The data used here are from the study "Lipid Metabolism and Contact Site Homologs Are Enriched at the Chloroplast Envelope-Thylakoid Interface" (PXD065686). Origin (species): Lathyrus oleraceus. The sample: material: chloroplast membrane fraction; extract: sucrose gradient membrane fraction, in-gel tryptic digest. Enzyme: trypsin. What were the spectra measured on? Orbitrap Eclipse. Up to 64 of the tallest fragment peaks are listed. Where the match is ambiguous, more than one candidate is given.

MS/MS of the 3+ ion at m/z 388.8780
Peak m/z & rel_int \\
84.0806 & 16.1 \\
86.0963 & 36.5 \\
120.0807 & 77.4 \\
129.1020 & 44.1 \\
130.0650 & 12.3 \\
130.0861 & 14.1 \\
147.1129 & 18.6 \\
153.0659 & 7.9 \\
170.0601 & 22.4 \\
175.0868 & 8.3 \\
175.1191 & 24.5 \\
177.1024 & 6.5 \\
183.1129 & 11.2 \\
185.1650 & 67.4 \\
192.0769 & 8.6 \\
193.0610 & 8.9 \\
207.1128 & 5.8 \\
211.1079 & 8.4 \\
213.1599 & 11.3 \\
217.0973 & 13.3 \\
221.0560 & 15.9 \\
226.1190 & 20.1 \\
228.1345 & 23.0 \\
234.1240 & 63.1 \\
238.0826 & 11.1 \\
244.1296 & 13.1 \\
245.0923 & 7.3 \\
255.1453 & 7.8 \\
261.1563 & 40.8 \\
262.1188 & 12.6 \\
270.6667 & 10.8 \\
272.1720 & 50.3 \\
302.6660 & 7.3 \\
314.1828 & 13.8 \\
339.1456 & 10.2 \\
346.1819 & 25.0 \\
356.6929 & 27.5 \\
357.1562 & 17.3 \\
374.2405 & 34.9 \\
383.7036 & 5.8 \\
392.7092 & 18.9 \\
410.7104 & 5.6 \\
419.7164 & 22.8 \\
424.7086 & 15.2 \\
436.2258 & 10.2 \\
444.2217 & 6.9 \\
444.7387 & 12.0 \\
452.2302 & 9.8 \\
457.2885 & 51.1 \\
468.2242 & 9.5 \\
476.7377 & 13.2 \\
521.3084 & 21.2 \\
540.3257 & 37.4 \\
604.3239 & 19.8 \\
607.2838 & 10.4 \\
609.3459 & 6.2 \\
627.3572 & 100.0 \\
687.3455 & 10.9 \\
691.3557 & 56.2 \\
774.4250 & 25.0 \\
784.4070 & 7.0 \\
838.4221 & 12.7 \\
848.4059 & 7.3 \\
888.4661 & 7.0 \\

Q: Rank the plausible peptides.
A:
  VLNFSM(+15.99)GKPR 0.99

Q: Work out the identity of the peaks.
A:
84.0806	immonium K-NH3
86.0963	immonium L/I
120.0807	immonium F
175.1191	y1+
185.1650	a2+
213.1599	b2+
255.1453	y2-NH3+
270.6667	y5-CH4SO++
272.1720	y2+
302.6660	y5++
314.1828	y6-CH4SO++
346.1819	y6++
410.7104	y7-H2O++
419.7164	y7++
444.7387	y8-CH4SO++
457.2885	y4+
468.2242	y8-NH3++
476.7377	y8++
540.3257	y5-CH4SO+
604.3239	y5+
627.3572	y6-CH4SO+
691.3557	y6+
774.4250	y7-CH4SO+
838.4221	y7+
888.4661	y8-CH4SO+